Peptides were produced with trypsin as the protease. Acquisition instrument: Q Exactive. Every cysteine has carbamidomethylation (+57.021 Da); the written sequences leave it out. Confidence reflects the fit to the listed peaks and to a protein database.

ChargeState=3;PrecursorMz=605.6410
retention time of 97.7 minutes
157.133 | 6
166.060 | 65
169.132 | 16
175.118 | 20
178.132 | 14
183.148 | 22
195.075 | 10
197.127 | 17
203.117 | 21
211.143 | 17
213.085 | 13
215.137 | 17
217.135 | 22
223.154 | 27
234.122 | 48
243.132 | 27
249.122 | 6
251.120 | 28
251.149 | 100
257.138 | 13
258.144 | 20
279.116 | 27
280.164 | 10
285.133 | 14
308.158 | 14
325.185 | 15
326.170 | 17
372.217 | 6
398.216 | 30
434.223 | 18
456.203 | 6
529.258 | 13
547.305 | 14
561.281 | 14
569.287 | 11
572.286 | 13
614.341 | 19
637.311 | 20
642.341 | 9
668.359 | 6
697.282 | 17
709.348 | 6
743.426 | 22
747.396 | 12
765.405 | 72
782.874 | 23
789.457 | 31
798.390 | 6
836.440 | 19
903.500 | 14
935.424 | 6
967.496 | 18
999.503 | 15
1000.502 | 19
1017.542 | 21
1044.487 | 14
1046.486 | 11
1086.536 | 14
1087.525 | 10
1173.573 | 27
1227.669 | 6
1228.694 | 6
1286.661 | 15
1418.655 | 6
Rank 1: IHFMLSSYAPVISAEK plus a sodium ion in place of a proton (+21.982 Da), site not determined, very likely
Precursor neutral mass: 1813.901 Da
Annotation: y(4) at 456.203 | y(5) at 569.287 | y(6) at 668.359 | y(7) at 765.405 | y(8) at 836.440 | y(9) at 999.503 | y(10) at 1086.536 | y(11) at 1173.573 | y(12) at 1286.661 | y(13)(2+) at 709.348 | y(14)(2+) at 782.874 | b(2) at 251.149 | b(3) at 398.216 | b(4) at 529.258 | b(5) at 642.341 | y(6)-NH3(2+) at 326.170 | y(7)-H2O at 747.396 | b(7)-H2O at 798.390 | a(2) at 223.154 | a(5) at 614.341